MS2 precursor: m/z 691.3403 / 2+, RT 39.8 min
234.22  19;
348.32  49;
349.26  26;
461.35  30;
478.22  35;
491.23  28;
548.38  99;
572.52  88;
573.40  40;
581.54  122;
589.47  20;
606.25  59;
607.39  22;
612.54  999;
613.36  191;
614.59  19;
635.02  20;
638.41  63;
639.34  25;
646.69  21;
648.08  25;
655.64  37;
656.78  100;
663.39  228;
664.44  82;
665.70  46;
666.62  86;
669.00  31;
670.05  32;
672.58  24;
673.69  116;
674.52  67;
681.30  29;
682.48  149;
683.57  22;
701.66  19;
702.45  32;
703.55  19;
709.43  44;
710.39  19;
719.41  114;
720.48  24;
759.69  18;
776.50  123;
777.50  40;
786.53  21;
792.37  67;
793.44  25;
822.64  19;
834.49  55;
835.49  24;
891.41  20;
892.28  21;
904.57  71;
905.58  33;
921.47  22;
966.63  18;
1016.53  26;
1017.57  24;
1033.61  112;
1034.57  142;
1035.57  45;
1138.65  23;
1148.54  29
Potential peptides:
#1 GYQEQIDSLNSK, probability 90%
Mods: none
Monoisotopic mass: 1380.6521 Da
Error: +10.1 ppm
Matched intensity: 44%
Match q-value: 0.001
Precursor neutral mass: 1380.666 Da
Residues the ladder does not order: G1-Y2, S11-K12
Explained peaks: 234.22 = y2, 348.32 = y3, 349.26 = b3, 461.35 = y4, 478.22 = b4, 548.38 = y5, 572.52 = y10-H2O 2+, 581.54 = y10 2+, 606.25 = b5, 607.39 = b5 isotope, 663.39 = y6, 664.44 = y6 isotope, 682.48 = prec-H2O 2+, 702.45 = b6-NH3, 719.41 = b6, 720.48 = b6 isotope, 776.50 = y7, 777.50 = y7 isotope, 834.49 = b7, 835.49 = b7 isotope, 904.57 = y8, 905.58 = y8 isotope, 921.47 = b8, 1033.61 = y9, 1034.57 = b9, 1035.57 = b9 isotope, 1148.54 = b10

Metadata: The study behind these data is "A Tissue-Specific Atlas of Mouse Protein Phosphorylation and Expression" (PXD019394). Species of origin: Mus musculus. Digestion enzyme: trypsin. Precursors were fragmented using CID; instrument: LTQ Orbitrap. Fragments were measured at unit resolution, so match them within 0.5 m/z.